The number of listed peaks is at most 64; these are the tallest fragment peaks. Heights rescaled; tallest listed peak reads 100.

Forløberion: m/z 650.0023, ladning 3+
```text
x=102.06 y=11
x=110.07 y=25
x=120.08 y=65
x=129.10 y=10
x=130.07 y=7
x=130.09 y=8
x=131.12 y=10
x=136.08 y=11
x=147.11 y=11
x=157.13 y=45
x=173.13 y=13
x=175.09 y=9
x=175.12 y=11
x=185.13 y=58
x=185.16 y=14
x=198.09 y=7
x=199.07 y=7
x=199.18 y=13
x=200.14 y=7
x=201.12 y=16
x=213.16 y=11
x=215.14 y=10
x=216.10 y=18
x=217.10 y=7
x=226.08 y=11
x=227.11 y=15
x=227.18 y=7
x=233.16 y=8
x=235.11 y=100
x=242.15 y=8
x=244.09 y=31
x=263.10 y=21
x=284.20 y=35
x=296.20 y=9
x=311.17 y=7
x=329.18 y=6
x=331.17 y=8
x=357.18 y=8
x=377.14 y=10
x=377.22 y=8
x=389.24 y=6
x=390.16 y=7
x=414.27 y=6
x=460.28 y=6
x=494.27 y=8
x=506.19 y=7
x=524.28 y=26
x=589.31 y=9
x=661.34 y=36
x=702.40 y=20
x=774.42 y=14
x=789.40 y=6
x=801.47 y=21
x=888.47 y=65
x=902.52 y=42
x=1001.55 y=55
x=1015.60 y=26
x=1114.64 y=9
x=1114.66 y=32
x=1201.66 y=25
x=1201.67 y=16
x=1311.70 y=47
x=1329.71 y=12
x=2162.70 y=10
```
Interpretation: DFNELQSLINLHFTTR - 99%
Mods: none
Chemical formula: C87H134N24O27
Calculated mass: 1946.9850 Da
Error: +0.0 ppm
Explained intensity: 57%
Bonds covered: 13 of 15
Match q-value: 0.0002
From protein: Slow troponin T (tnnt2c, Q8AVB1)
Location: 106-121
Species: Danio rerio
Precursor neutral mass: 1946.985 Da
Matched peaks:
235.11,a2
888.47,y7
120.08,immonium F
1001.55,y8
1311.70,y11-18
661.34,y5
244.09,internal NE
524.28,y4
110.07,immonium H
263.10,b2
216.10,internal QS
1201.67,y10
201.12,internal SL
774.42,y6
173.13,internal SL-28
199.18,internal LI-28
1329.71,y11
226.08,internal NE-18
175.12,y1
102.06,immonium E
377.14,b3
1114.64,y9
377.22,y3
242.15,internal LQ
357.18,internal NEL
331.17,y5^2
198.09,internal QS-18
227.18,internal LI
311.17,internal LQS-18
506.19,b4
329.18,internal LQS

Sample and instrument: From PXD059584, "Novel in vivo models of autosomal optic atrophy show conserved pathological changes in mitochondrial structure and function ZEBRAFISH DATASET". Taxon: Danio rerio. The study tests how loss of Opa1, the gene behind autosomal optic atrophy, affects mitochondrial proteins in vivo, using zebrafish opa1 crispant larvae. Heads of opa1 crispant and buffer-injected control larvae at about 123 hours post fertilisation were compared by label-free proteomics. Conditions of this sample: material: larval heads. The proteins were cleaved with trypsin. The data come from Q Exactive. The software merged each recognised isotope cluster into one peak at charge 1.